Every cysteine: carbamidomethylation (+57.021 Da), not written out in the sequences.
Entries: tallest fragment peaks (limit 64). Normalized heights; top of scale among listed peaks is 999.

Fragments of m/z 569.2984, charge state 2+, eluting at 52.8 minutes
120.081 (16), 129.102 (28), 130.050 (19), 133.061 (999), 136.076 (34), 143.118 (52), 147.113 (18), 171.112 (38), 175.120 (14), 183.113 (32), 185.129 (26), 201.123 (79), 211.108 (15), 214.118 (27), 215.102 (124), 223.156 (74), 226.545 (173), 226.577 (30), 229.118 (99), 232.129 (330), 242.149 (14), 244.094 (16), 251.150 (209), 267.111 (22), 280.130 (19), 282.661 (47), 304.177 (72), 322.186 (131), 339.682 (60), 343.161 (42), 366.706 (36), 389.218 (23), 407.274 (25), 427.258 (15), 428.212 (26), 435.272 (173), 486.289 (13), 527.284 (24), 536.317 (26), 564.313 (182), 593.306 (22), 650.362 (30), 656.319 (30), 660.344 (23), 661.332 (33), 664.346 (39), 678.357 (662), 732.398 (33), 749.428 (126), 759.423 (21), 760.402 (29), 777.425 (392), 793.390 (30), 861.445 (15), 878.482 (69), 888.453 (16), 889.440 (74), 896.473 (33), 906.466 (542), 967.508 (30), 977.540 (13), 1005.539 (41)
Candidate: HLALENVEVN
Confidence in the match: 0.99
Modified residues: none; Error: -0.3 ppm; Bond coverage: 8 of 9; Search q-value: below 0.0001; Species: Fervidobacterium pennivorans
Peak annotations:
120.081 16 unassigned
129.102 28 unassigned
130.050 19 unassigned
133.061 999 y1
136.076 34 unassigned
143.118 52 unassigned
147.113 18 unassigned
171.112 38 unassigned
175.120 14 unassigned
183.113 32 unassigned
185.129 26 int(LA)
201.123 79 int(VE-CO)
211.108 15 int(VE-H2O)
214.118 27 y2-H2O
215.102 124 y2-NH3
223.156 74 a2
226.545 173 unassigned
226.577 30 unassigned
229.118 99 int(VE)
232.129 330 y2
242.149 14 unassigned
244.094 16 int(EN)
251.150 209 b2
267.111 22 unassigned
280.130 19 unassigned
282.661 47 b5(2+)
304.177 72 b3-H2O
322.186 131 b3
339.682 60 b6(2+)
343.161 42 y3-H2O
366.706 36 unassigned
389.218 23 b7(2+)
407.274 25 a4
427.258 15 int(LALE)
428.212 26 int(ALEN)
435.272 173 b4
486.289 13 unassigned
527.284 24 unassigned
536.317 26 a5
564.313 182 b5
593.306 22 unassigned
650.362 30 a6
656.319 30 unassigned
660.344 23 b6-H2O
661.332 33 b6-NH3
664.346 39 unassigned
678.357 662 b6
732.398 33 unassigned
749.428 126 a7
759.423 21 unassigned
760.402 29 b7-NH3
777.425 392 b7
793.390 30 unassigned
861.445 15 unassigned
878.482 69 unassigned
888.453 16 b8-H2O
889.440 74 b8-NH3
896.473 33 unassigned
906.466 542 b8
967.508 30 unassigned
977.540 13 a9
1005.539 41 b9

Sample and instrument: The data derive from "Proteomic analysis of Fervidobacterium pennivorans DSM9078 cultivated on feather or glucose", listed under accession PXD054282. Source organism: Fervidobacterium pennivorans DSM 9078. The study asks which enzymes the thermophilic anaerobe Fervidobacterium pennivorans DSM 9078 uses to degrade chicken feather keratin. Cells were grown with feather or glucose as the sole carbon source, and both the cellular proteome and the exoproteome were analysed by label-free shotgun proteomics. The sample: strain: DSM 9078; genome: CP003260. The enzyme used for digestion was trypsin. The spectra were recorded on Orbitrap Exploris 480.